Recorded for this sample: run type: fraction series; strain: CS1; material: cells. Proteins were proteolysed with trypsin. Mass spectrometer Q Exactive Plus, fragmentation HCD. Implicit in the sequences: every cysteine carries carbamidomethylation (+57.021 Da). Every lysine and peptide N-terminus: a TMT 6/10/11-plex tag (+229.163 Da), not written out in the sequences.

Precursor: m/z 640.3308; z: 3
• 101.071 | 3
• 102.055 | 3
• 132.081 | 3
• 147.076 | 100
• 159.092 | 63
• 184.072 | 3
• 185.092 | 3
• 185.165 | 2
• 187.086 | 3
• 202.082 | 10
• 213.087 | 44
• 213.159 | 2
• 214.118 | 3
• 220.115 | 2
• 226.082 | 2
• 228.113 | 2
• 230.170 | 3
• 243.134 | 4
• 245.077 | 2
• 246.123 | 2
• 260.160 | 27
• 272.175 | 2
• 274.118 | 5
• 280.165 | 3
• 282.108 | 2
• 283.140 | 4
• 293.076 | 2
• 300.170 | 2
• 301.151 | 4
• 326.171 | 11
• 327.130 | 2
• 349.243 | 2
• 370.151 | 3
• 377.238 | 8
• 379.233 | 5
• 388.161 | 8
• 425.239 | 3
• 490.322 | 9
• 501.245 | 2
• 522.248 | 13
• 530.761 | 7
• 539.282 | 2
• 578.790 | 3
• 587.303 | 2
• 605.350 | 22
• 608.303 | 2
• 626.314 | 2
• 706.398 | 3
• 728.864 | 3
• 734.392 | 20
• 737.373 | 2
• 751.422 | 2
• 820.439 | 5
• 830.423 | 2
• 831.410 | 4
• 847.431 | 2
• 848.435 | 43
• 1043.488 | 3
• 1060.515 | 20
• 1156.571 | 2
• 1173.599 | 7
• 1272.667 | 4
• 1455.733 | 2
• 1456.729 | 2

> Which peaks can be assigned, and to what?
y1 at 147.076, y2 at 260.160, b1 at 377.238, b2 at 490.322, b3 at 605.350, b4 at 734.392, b5 at 848.435, b7 at 1060.515, b8 at 1173.599, b9 at 1272.667, y2-NH3 at 243.134, b5-H2O at 830.423, b5-NH3 at 831.410, b7-NH3 at 1043.488, b8-NH3 at 1156.571, b11-H2O at 1455.733, a1 at 349.243, a4 at 706.398, a5 at 820.439, int NS-H2O at 184.072, int PD-CO at 185.092, int LV-CO at 185.165, int NS at 202.082, int PD at 213.087, int LV at 213.159, int VN at 214.118, int DE at 245.077, int SW-CO at 246.123, int WL-CO at 272.175, int SW at 274.118, int VNS-H2O at 283.140, int WL at 300.170, int VNS at 301.151, int PDL at 326.171, int NPD at 327.130, int NSW-H2O at 370.151, int NSW at 388.161, int PDLV at 425.239, int NSWL at 501.245, int PDLVN at 539.282, int PDLVNS at 626.314, Imm-Q at 101.071, Imm-E at 102.055, Imm-W at 159.092, cleaved tag at 230.170, b11-H2O iso1 at 1456.729

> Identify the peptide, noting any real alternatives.
FIDENPDLVNSWLQ
Est. probability: 0.99

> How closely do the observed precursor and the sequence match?
We calculate m/z 640.3298, so the error is +1.6 ppm.

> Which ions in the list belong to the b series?
b1, b2, b3, b4, b5, b7, b8 and b9.

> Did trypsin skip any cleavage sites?
Missed sites: 0.